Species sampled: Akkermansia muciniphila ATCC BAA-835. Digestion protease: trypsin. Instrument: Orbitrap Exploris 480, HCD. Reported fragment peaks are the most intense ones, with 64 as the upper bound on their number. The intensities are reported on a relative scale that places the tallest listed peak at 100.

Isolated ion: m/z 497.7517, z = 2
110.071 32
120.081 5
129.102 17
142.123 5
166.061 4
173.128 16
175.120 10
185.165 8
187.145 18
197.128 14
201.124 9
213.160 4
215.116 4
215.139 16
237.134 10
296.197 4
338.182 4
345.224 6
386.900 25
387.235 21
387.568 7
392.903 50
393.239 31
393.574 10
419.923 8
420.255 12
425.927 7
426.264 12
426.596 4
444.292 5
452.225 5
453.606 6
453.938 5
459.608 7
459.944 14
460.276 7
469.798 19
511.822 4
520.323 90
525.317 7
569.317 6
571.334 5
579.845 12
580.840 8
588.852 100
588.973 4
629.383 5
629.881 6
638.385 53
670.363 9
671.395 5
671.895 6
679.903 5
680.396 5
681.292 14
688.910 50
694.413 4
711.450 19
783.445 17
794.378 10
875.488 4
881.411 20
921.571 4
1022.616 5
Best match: ISINDYNR, fairly confident, 90%
Chemical formula: C42H67N13O15 | Mass error: +0.9 ppm | Intensity explained: 10% | Bond coverage: 5 of 7 | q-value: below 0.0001 | Organism: Akkermansia muciniphila | Residues the ladder does not order: N4-D5, Y6-N7
Annotated peaks: 881.411 (y7), 173.128 (a2), 681.292 (y5), 175.120 (y1), 794.378 (y6), 201.124 (b2), 452.225 (y3), 296.197 (b3-H2O)